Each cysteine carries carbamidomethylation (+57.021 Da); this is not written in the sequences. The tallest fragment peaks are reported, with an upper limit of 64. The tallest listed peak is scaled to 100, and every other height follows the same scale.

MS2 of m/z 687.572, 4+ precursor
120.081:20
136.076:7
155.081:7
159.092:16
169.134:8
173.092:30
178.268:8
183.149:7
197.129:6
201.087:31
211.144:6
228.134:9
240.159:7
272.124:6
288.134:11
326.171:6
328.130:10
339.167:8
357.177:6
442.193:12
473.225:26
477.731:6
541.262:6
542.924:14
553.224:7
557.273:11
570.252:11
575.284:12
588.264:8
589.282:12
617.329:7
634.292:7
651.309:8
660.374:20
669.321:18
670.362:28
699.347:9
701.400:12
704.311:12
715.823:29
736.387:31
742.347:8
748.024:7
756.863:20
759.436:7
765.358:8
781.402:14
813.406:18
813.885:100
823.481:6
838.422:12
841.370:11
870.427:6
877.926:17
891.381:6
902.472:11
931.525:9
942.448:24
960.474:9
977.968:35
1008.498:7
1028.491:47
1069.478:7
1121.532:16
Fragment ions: 589.28 is y(4)+, 704.31 is y(5)+ +D, 841.37 is y(6)+ +H, 477.73 is y(7)++ +I, 1069.48 is y(8)+ +D, 699.35 is y(11)++ +LSK, 756.86 is y(12)++ +D, 813.41 is y(13)++ +I, 877.93 is y(14)++ +E, 942.45 is y(15)++ +E, 977.97 is y(16)++ +A, 1028.49 is y(17)++ +T, 1121.53 is y(18)++ +W, 748.02 is y(18)+++, 201.09 is b(2)+ +AE, 272.12 is b(3)+ +A, 634.29 is y(10)-NH3++, 173.09 is a(2)+, 120.08 is F immonium, 159.09 is W immonium
Shortlist:
1) AEASFWTAEEIDLSKDIHDWNNR [99%]
PTMs: none
Chemical formula: C121H175N33O41
Cleavages seen: 15 of 22
From protein: Ribonucleoside-diphosphate reductase small chain 1 (RNR2, P09938)
Organism: Saccharomyces cerevisiae
Measured neutral mass: 2746.259 Da

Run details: The analysed material came from Saccharomyces cerevisiae. Recorded for this sample: material: recombinant full-length Sgo1 with condensin holo-complex; treatment: BS3 crosslinking; extract: gel band, GluC then trypsin digest. Protease: trypsin. The instrument in this experiment was Orbitrap Fusion Lumos.